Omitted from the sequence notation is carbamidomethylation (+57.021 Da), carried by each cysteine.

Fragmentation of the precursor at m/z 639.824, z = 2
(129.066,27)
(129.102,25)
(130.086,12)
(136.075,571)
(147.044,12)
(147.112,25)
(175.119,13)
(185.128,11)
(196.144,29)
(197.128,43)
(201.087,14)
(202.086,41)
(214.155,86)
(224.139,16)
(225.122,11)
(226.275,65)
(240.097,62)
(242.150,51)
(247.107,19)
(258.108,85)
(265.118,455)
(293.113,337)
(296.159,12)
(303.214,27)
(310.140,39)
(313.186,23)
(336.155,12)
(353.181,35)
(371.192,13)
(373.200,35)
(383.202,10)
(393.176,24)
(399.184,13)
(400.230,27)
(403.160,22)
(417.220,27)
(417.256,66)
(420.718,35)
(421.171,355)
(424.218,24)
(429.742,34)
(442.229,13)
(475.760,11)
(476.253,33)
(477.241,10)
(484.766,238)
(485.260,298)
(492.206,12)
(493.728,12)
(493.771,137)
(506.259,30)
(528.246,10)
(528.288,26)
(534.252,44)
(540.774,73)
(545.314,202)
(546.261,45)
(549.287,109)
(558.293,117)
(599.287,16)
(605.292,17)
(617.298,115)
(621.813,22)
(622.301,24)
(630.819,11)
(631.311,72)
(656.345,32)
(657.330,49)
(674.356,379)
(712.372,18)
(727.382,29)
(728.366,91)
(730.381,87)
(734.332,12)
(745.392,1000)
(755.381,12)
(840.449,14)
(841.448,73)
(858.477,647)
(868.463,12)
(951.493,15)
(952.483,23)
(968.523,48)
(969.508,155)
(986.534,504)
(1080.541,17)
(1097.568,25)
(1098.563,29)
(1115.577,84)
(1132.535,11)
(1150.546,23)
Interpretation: YEQLAEQNRK (99%)
Chemical formula: C54H87N17O19 | Theoretical neutral mass: 1277.6364 Da | Matched intensity: 87% | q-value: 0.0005 | Cleavage: one end was not made by the enzyme | Order not shown by the fragments: none
Matched peaks: 129.102 y1-H2O; 130.086 y1-NH3; 136.075 immonium Y; 147.112 y1; 185.128 int(LA); 201.087 int(AE); 214.155 int(QL-CO); 240.097 int(EQ-H2O); 242.150 int(QL); 258.108 int(EQ); 265.118 a2; 293.113 b2; 303.214 y2; 313.186 int(QLA); 353.181 int(EQL-H2O); 371.192 int(EQL); 373.200 y6++; 393.176 a3; 400.230 y3-NH3; 403.160 b3-H2O; 417.256 y3; 421.171 b3; 429.742 y7++; 442.229 int(EQLA); 484.766 y8-H2O++; 485.260 y8-NH3++; 493.771 y8++; 506.259 a4; 528.288 y4-NH3; 534.252 b4; 545.314 y4; 549.287 y9-H2O++; 558.293 y9++; 605.292 b5; 630.819 prec-H2O++; 631.311 prec-NH3++; 656.345 y5-H2O; 657.330 y5-NH3; 674.356 y5; 727.382 y6-H2O; 728.366 y6-NH3; 734.332 b6; 745.392 y6; 841.448 y7-NH3; 858.477 y7; 968.523 y8-H2O; 969.508 y8-NH3; 986.534 y8; 1097.568 y9-H2O; 1098.563 y9-H2O M+1; 1115.577 y9; 1132.535 b9

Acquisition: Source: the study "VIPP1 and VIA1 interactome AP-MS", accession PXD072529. Species in the dataset: Synechocystis sp. PCC 6803 and Chlamydomonas reinhardtii. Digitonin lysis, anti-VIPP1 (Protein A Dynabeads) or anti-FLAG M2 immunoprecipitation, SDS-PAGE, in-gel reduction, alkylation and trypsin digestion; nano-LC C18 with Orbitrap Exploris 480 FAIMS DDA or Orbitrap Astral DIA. Conditions of this sample: extract: co-immunoprecipitation eluate, in-gel trypsin digest. Proteins were cut into peptides with trypsin. Fragmentation: HCD.